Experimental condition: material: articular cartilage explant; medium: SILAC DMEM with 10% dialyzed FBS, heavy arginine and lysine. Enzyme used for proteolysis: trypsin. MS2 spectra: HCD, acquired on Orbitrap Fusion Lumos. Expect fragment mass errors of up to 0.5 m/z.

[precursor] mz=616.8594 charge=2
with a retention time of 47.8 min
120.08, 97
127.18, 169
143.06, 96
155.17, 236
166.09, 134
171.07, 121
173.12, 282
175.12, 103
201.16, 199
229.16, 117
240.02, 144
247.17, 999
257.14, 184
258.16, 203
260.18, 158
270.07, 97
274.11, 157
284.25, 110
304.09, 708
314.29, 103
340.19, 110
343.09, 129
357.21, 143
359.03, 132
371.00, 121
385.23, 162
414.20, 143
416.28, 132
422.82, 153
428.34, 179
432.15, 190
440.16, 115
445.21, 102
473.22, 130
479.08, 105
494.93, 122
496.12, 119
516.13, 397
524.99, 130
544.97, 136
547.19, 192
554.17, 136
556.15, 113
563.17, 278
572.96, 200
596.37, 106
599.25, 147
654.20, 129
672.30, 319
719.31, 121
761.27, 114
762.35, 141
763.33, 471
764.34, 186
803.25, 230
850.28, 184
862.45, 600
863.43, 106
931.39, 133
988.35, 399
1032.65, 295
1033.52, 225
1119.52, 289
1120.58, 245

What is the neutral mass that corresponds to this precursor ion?
Applying (m/z − 1.00728) × 2 yields 1231.704 Da.

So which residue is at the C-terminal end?
Lysine, i.e. K.

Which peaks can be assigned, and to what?
* 260.18 = y_2 +LK
* 547.19 = y_5 +VTS
* 763.33 = y_7 +TD
* 862.45 = y_8 +V
* 1032.65 = y_10 +GL
* 1119.52 = y_11 +S
* 201.16 = b_2 +IS
* 258.16 = b_3 +G
* 371.00 = b_4 +L
* 240.02 = b_3-H2O
* 173.12 = a_2
* 764.34 = y_7 13C
* 863.43 = y_8 13C
* 1033.52 = y_10 13C
* 1120.58 = y_11 13C

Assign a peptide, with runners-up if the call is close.
* ISGLVTDVTSLK	98%

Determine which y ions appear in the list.
y2, y5, y7, y8, y10 and y11.

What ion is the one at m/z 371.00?
The ion at m/z 371.00 is b_4, corresponding to the first 4 residues (ISGL), charge 1+.

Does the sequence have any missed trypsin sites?
No site was missed.

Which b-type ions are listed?
b2, b3 and b4.